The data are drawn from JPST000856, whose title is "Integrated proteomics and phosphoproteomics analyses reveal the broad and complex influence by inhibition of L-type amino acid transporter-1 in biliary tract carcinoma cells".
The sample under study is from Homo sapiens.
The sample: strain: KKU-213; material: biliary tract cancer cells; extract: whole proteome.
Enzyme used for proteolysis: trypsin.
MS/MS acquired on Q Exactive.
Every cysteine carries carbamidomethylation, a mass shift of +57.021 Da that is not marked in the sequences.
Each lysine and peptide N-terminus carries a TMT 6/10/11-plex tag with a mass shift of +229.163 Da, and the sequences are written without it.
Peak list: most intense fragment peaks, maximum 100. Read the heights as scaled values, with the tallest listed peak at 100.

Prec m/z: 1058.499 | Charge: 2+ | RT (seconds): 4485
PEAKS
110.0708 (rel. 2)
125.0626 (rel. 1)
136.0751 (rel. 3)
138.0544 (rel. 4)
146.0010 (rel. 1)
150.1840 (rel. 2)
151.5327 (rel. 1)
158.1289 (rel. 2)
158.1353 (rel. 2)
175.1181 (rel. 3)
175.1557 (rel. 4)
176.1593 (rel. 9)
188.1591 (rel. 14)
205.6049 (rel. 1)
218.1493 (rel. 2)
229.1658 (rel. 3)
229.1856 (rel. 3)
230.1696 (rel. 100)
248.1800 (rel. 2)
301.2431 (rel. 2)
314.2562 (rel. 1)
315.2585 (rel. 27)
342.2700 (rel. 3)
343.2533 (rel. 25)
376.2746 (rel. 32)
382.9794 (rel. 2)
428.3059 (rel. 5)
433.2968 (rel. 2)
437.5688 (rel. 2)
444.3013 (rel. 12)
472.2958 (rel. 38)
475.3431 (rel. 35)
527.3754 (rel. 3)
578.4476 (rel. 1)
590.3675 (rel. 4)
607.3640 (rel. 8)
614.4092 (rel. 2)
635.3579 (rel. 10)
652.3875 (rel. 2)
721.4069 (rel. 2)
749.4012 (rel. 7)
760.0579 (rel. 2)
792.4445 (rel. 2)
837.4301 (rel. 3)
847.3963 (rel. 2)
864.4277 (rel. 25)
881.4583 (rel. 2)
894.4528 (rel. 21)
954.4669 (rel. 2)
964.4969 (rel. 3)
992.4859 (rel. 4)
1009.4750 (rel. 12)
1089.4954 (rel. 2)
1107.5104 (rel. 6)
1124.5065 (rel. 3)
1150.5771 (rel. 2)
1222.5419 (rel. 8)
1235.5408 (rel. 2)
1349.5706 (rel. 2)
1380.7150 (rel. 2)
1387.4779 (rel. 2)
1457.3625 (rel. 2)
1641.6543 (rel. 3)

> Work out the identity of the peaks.
376.27,y1 +K
475.34,y2 +V
590.37,y3 +D
837.43,y5 +SC
894.45,y6 +G
1009.48,y7 +D
1124.51,y8 +N[+0.9840]
343.25,b1 +I
472.30,b2 +E
635.36,b3 +Y
749.40,b4 +N
864.43,b5 +D
992.49,b6 +Q
1107.51,b7 +N[+0.9840]
1222.54,b8 +D
1641.65,b12
1235.54,y9-NH3
847.40,b5-NH3
1089.50,b7-H2O
1349.57,b10-NH3
315.26,a1
444.30,a2
607.36,a3
721.41,a4
964.50,a6
136.08,imm Y
230.17,tag ion

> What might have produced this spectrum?
IEYNDQN[+0.9840]DGSCDVK (secure, 99%)

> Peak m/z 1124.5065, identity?
m/z 1124.5065, ion y8, the last 8 residues (NDGSCDVK), charge 1+.

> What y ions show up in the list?
y1, y2, y3, y5, y6, y7 and y8.